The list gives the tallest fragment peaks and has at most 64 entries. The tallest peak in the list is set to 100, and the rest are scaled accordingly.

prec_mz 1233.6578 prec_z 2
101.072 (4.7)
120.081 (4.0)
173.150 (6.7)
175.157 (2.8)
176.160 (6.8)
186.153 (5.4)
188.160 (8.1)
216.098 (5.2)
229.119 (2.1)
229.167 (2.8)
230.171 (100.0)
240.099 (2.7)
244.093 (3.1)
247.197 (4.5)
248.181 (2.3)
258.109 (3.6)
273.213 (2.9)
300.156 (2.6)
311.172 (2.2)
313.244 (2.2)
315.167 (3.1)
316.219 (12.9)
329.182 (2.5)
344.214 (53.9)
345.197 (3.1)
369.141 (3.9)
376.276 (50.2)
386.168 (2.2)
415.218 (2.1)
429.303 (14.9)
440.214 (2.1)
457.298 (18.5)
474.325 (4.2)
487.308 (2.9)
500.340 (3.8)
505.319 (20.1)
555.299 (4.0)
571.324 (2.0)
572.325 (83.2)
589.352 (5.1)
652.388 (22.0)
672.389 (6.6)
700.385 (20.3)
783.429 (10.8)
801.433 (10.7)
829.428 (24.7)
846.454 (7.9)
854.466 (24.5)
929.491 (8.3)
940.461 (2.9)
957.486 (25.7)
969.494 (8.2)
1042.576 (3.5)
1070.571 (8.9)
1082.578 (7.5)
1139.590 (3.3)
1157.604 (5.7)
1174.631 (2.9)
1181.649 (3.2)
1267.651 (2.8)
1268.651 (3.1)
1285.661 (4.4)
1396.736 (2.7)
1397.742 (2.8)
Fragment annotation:
| m/z | ion |
|---|---|
| 376.28 | y1 +K[+229.1629] |
| 505.32 | y2 +E |
| 652.39 | y3 +F |
| 783.43 | y4 +M |
| 854.47 | y5 +A |
| 969.49 | y6 +D |
| 1082.58 | y7 +L |
| 1181.65 | y8 +V |
| 1396.74 | y10 +SQ |
| 344.21 | b1 +[+229.1629]-N |
| 457.30 | b2 +L |
| 572.33 | b3 +D |
| 700.39 | b4 +Q |
| 829.43 | b5 +E |
| 957.49 | b6 +Q |
| 1070.57 | b7 +L |
| 1157.60 | b8 +S |
| 1285.66 | b9 +Q |
| 487.31 | y2-H2O |
| 555.30 | b3-NH3 |
| 940.46 | b6-NH3 |
| 1139.59 | b8-H2O |
| 1267.65 | b9-H2O |
| 316.22 | a1 |
| 429.30 | a2 |
| 672.39 | a4 |
| 801.43 | a5 |
| 929.49 | a6 |
| 1042.58 | a7 |
| 216.10 | int SQ |
| 229.12 | int LD |
| 240.10 | int QE-H2O |
| 244.09 | int DQ |
| 258.11 | int QE |
| 300.16 | int LDA |
| 311.17 | int QLS-H2O |
| 315.17 | int SQV |
| 329.18 | int QLS |
| 386.17 | int QEQ |
| 101.07 | imm(Q) |
| 120.08 | imm(F) |
| 230.17 | whole tag |
| 1268.65 | b9-H2O 13C |
| 1397.74 | y10 13C |
Sequence: [+229.1629]-NLDQEQLSQVLDAMFEK[+229.1629]
Reliability: confident
Modified residues: a TMT 6/10/11-plex tag on the N-terminus and a TMT 6/10/11-plex tag on K17
Chemical formula: C102[13C]8H178N24[15N]2O35S
Mass error: +5.4 ppm
Explained intensity: 88%
Backbone bonds with an ion: 16 of 16
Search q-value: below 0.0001
Protein match: cAMP-dependent protein kinase type II-alpha regulatory subunit (Prkar2a, P12367)
Organism: Mus musculus
Stretches of unproven order: none

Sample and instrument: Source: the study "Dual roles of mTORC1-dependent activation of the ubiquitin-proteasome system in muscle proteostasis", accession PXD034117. The sample material stems from Mus musculus. Conditions of this sample: material: skeletal muscle. The protease here was trypsin. Data acquired on Q Exactive HF.